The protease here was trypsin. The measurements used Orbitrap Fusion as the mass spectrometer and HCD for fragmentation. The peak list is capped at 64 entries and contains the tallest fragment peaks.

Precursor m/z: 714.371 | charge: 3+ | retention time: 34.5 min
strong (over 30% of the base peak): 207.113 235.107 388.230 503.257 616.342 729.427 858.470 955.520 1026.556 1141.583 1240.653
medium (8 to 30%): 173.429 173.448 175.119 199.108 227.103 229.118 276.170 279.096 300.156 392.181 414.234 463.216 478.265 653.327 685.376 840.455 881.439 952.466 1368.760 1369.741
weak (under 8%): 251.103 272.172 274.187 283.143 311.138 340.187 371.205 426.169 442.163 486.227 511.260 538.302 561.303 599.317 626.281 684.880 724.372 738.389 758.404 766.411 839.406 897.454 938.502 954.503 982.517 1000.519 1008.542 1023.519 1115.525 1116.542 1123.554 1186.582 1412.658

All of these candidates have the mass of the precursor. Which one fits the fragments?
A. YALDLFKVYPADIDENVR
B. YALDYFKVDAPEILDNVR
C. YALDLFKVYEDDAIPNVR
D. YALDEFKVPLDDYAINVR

Candidate B.

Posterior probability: 99%
Fragment assignments: 207.113 = a2, 955.520 = y8, 235.107 = b2, 616.342 = y5, 729.427 = y6, 1141.583 = y10, 388.230 = y3, 1026.556 = y9, 503.257 = y4, 1240.653 = y11, 858.470 = y7, 227.103 = internal PE, 276.170 = internal FK, 392.181 = internal LDY, 175.119 = y1, 463.216 = b4, 279.096 = internal DY, 199.108 = internal PE-CO, 478.265 = y8++, 300.156 = y5-NH3++, 414.234 = internal KVDA, 840.455 = y7-H2O, 1368.760 = y12, 685.376 = y12++ isotope, 229.118 = internal LD, 1186.582 = b10, 283.143 = internal YF-CO, 251.103 = internal DY-CO, 684.880 = y12++, 426.169 = internal DYF, 538.302 = internal YFKV, 311.138 = internal YF, 340.187 = internal PEI, 1115.525 = b9, 274.187 = y2, 1412.658 = b12, 938.502 = y8-NH3, 371.205 = y3-NH3, 897.454 = y15++, 1008.542 = y9-H2O, 982.517 = b8-H2O, 626.281 = b5, 758.404 = y13++, 599.317 = y5-NH3, 1000.519 = b8, 486.227 = y4-NH3